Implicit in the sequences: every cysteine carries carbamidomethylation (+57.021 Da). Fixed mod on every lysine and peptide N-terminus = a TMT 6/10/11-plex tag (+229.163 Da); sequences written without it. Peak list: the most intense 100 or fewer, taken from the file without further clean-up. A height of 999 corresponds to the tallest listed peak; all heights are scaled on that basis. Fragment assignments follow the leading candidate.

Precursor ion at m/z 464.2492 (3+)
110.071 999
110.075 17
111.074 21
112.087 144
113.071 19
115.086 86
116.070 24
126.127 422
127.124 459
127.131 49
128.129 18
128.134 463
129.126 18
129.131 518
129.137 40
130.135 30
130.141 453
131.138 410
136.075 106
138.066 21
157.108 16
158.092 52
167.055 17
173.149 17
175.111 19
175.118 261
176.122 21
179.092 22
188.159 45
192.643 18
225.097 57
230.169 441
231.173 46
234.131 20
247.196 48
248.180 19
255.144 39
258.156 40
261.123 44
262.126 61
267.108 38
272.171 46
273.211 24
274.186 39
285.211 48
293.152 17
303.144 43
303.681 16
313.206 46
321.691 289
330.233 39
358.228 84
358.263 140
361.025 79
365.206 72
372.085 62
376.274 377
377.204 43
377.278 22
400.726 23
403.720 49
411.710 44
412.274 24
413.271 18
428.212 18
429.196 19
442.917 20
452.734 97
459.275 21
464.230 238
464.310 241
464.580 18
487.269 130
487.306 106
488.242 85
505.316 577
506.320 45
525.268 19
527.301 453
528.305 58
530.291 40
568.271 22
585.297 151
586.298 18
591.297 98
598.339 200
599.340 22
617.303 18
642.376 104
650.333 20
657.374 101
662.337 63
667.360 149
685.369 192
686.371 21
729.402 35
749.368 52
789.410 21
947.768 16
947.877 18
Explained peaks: 376.274 y1, 505.316 y2, 642.376 y3, 321.691 y3²⁺, 729.402 y4, 365.206 y4²⁺, 400.726 y5²⁺, 377.204 b1, 591.297 b3, 662.337 b4, 749.368 b5, 358.263 y1-H2O, 487.306 y2-H2O, 412.274 b2-CH4SO, 527.301 b3-CH4SO, 598.339 b4-CH4SO, 685.369 b5-CH4SO, 442.917 precursor-CH4SO³⁺, 110.071 imm(H), 230.169 tag ion, 126.127 reporter, 127.124 reporter, 127.131 reporter, 128.129 reporter, 128.134 reporter, 129.126 reporter, 129.131 reporter, 129.137 reporter, 130.135 reporter, 130.141 reporter, 131.138 reporter, 111.074 imm(H) 13C, 231.173 tag ion 13C, 377.278 y1 13C, 506.320 y2 13C, 528.305 b3-CH4SO 13C, 599.340 b4-CH4SO 13C, 686.371 b5-CH4SO 13C
Call: M[Oxidation]VDASHEK
Probability: 90%
Intensity explained: 69%
Bond coverage: 6 of 7
Source protein: Cilia- and flagella-associated protein 58 central coiled coil domain-containing protein (CHLRE_13g584400v5, A8HUA7)
Residues: 108-115
Species: Chlamydomonas reinhardtii
Order not fixed by the main ion series: V2-D3

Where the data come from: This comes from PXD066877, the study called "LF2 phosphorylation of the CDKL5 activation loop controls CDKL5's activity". organism=Chlamydomonas reinhardtii. Sample details: method: TMT 6-plex, Q Exactive Plus. Protease for the digest: trypsin. Tandem mass spectra were obtained by HCD.